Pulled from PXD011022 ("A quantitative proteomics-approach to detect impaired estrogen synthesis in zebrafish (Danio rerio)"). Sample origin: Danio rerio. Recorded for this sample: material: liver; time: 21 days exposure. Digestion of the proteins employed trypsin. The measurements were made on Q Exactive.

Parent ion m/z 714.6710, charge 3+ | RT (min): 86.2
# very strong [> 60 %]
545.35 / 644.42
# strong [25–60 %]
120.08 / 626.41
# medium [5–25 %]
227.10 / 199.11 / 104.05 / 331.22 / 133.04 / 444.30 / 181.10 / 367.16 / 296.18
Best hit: [+229.1629]-TITVPTEGC[+57.0215]FC[+57.0215]PEGTML, 0.90
Formula: C89[13C]4H149N20[15N]O30S3; Mass error: -6.3 ppm; Intensity explained: 95%; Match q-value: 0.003; Protein: Mucin-5B (muc2.1, A0AC58IXE6); Position in protein: 2919-2935; Organism: Danio rerio; Measured neutral mass: 2140.991 Da; Specificity: one end was not made by the enzyme; Order not shown by the fragments: P5-L17
Identified fragments: {"b3": 545.35, "b4": 644.42, "imm. F": 120.08, "b4-H2O": 626.41, "internal-PE": 227.10, "internal-PT": 199.11, "imm. M": 104.05, "b1": 331.22, "imm. C(cam)": 133.04, "b2": 444.30, "internal-PT-H2O": 181.10}